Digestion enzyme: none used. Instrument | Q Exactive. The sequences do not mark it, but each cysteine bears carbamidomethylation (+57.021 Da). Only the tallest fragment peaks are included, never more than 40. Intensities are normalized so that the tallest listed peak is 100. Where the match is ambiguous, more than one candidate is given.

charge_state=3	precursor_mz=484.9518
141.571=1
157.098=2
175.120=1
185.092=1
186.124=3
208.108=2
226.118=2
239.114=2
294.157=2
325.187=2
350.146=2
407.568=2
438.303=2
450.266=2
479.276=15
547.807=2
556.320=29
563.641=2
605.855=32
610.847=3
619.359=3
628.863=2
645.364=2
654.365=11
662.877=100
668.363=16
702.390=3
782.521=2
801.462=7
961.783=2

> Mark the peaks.
645.364: y6, 702.390: y7 +G, 801.462: y8 +V, 556.320: y11^2+ +GPR, 605.855: y12^2+ +V, 662.877: y13^2+ +N, 547.807: y11-NH3^2+, 654.365: y13-NH3^2+, 226.118: b2-NH3, 325.187: b3-NH3, 157.098: int(VG)

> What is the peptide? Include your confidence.
KNVGPRVGLARAQS
Confidence in the match: confident

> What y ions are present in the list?
y6, y7, y8, y11, y12 and y13.

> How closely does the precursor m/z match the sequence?
The error is +1.0 ppm, given a calculated m/z of 484.9513.

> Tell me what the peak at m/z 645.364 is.
The ion at m/z 645.364 is y6, corresponding to the last 6 residues (LARAQS), charge 1+.